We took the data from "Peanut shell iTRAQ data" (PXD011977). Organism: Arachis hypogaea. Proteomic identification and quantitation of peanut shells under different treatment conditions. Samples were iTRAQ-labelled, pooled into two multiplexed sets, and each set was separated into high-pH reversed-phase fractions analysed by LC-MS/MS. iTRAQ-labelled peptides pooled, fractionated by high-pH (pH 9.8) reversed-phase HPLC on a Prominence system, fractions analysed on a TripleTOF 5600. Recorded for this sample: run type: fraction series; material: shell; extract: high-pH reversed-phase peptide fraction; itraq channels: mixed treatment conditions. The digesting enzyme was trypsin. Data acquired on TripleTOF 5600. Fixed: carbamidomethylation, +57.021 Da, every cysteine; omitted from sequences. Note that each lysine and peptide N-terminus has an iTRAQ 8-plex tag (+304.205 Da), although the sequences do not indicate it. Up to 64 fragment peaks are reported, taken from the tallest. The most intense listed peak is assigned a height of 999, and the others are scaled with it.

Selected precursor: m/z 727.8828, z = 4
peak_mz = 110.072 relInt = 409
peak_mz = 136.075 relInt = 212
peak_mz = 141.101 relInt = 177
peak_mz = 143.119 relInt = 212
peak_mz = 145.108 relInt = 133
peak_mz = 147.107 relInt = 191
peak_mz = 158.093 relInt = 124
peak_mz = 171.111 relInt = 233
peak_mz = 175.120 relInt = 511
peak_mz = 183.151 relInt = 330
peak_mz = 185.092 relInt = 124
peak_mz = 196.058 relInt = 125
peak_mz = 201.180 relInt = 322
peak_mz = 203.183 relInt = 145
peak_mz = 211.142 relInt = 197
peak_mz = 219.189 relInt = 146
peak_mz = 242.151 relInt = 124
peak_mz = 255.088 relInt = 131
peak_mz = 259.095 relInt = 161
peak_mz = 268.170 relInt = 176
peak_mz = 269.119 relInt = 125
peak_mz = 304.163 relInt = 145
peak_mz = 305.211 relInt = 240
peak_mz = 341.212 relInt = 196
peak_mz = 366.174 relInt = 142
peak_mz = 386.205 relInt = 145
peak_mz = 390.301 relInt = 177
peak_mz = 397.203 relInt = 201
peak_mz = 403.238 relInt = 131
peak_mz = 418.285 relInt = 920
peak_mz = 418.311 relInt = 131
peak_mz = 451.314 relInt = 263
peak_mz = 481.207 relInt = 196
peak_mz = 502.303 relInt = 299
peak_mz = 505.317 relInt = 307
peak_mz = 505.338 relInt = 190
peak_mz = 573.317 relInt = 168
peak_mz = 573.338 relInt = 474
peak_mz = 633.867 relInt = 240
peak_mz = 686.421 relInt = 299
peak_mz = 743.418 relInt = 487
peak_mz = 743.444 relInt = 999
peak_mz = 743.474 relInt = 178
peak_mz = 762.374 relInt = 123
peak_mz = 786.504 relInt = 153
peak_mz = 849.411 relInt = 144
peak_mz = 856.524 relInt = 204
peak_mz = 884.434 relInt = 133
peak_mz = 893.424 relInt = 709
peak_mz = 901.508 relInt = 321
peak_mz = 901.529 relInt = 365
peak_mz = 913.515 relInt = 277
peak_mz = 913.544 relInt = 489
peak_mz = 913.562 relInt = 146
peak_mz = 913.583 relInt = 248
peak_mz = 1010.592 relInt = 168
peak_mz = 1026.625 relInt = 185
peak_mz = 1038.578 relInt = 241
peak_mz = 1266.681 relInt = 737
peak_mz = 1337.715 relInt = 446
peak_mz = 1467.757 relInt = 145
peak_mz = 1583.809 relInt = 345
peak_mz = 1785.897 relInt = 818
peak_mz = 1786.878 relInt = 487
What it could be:
1) ISPAIDHLDAMDSDPLGLGLAVVER (confidence 99%)
Mods: only the fixed ones
Molecular formula: C120[13C]7H210N33[15N]O41S
Calculated monoisotopic mass: 2907.5319 Da
Precursor mass error: -10.2 ppm
Matched intensity: 53%
Cleavages seen: 17 of 24
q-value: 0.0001
Protein: NADH:flavin oxidoreductase/NADH oxidase N-terminal domain-containing protein (Ahy_Scaffold9g108598, A0A444WMX5)
Measured neutral mass: 2907.502 Da
Marked peaks: 110.072 (imm(H)), 158.093 (y1-NH3), 175.120 (y1), 185.092 (SP internal), 242.151 (GLA internal), 304.163 (y2), 305.211 (tag ion), 386.205 (y3-NH3), 390.301 (a1), 481.207 (DHLD internal), 502.303 (y4), 505.338 (b2), 573.338 (y5), 686.421 (y6), 743.444 (y7), 786.504 (b5), 856.524 (y8), 884.434 (b14-H2O^2), 893.424 (b14^2), 901.529 (b6), 913.544 (y9), 1010.592 (a7), 1026.625 (y10), 1038.578 (b7), 1266.681 (b9), 1337.715 (b10), 1583.809 (b12), 1785.897 (b14)